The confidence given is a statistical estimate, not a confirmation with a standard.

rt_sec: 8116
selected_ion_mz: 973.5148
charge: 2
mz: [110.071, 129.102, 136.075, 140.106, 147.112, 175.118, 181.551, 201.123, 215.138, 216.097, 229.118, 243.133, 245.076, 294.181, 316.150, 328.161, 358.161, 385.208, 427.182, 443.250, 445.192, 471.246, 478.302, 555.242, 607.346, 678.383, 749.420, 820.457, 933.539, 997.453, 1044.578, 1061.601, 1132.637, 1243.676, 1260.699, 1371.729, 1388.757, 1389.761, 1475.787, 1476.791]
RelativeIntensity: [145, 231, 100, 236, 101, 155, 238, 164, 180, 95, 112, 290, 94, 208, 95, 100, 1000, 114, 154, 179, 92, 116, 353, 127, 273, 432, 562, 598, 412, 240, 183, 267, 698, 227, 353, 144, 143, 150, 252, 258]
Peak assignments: y1 (147.112), y2 (294.181), y3 (478.302), y4 (607.346), y5 (678.383), y6 (749.420), y7 (820.457), y8 (933.539), y9 (1061.601), y10 (1132.637), y11 (1260.699), y12 (1388.757), y13 (1475.787), b2 (243.133), b3 (358.161), b4 (471.246), y1-H2O (129.102), y9-NH3 (1044.578), y11-NH3 (1243.676), y12-NH3 (1371.729), a2 (215.138), a4 (443.250), LS internal (201.123), SQ internal (216.097), DL internal (229.118), ED internal (245.076), DLS internal (316.150), QQA internal (328.161), AEK(prop) internal (385.208), EDLS internal (445.192), y12 isotope (1389.761), y13 isotope (1476.791)
Call: IEDLSQQAQLAAAEK(prop)FK (90%)
Mods: propionylation on K15; Molecular formula: C86H140N22O29; Calculated mass: 1945.0157 Da; From protein: Nascent polypeptide-associated complex subunit alpha (NACA, Q13765); Position in protein: 128-144; Organism: Homo sapiens; Precursor neutral mass: 1945.015 Da

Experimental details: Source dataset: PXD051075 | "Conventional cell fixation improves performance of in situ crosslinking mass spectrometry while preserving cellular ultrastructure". Organisms in this study: Escherichia coli and Homo sapiens. Recorded for this sample: strain: A549; material: cells; treatment: 4% formaldehyde fixation; dose: 1 mM labeling reagent; time: 30 min labeling; medium: Ham's F-12K with 10% FBS. Digested with trypsin. Data were collected with HCD fragmentation on Orbitrap Eclipse.